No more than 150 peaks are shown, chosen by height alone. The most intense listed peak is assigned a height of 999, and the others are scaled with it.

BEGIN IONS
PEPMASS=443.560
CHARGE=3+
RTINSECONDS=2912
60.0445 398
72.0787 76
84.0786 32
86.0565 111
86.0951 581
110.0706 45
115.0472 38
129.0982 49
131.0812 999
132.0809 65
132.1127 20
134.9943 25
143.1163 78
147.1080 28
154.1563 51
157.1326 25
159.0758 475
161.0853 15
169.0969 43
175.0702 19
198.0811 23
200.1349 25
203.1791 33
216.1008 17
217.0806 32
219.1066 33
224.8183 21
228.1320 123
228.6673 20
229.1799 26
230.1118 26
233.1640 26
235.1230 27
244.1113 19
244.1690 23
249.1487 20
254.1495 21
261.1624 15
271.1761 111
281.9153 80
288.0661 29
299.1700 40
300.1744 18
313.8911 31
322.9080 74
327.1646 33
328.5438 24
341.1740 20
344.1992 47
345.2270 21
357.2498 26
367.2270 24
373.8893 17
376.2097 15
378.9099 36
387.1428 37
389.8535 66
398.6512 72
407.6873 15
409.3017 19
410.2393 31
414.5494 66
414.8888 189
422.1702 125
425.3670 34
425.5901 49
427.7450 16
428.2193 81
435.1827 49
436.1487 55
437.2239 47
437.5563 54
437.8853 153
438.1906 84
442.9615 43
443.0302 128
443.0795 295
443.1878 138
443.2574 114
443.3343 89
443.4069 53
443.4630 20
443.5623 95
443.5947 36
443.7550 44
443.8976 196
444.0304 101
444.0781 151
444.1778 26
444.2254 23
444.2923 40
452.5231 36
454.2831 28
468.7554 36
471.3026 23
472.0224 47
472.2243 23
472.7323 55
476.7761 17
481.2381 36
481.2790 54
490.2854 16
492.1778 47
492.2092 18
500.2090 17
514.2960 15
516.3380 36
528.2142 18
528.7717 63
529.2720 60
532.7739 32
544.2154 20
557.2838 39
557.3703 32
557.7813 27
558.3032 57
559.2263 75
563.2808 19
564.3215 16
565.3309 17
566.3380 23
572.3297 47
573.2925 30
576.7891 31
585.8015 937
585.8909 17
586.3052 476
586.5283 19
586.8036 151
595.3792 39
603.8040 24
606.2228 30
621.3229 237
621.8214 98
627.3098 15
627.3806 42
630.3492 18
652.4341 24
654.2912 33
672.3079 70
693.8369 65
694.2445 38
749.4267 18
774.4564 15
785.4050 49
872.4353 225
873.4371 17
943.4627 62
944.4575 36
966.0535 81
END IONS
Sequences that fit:
1. SAGGLASILHC(+57.02)DK - 99%
Mods: carbamidomethylation on C11
Calculated monoisotopic mass: 1327.6554 Da
Backbone bonds with an ion: 10 of 12
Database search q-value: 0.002
Protein: Pectin acetylesterase (L484_021346, W9SIN9)
Annotated peaks:
60.0445 a(1)
86.0951 immonium L/I
110.0706 immonium H
131.0812 a(2)
159.0758 b(2)
216.1008 b(3)
228.1320 internal GGL
299.1700 internal AGGL
300.1744 internal AGGL isotope
414.5494 y(12)^3+
422.1702 y(3)
437.5563 p-H2O^3+
437.8853 p-NH3^3+
528.7717 y(9)^2+
529.2720 y(9)^2+ isotope
557.2838 y(10)^2+
557.7813 y(10)^2+ isotope
559.2263 y(4)
576.7891 y(11)-H2O^2+
585.8015 y(11)^2+
586.3052 y(11)^2+ isotope
586.8036 y(11)^2+ 2nd isotope
621.3229 y(12)^2+
621.8214 y(12)^2+ isotope
654.2912 y(5)-H2O
672.3079 y(5)
785.4050 y(6)
872.4353 y(7)
873.4371 y(7) isotope
943.4627 y(8)
944.4575 y(8) isotope

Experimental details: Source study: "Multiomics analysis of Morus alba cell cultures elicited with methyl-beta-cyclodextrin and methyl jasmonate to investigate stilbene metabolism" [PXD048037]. The origin of the sample is Morus alba. Experimental condition: material: suspension culture cells; extract: total protein, phenol extraction, tryptic digest; time: 48 h. Enzymatic digestion was performed using trypsin. Run on 6550 iFunnel Q-TOF LC/MS, fragmented with CID.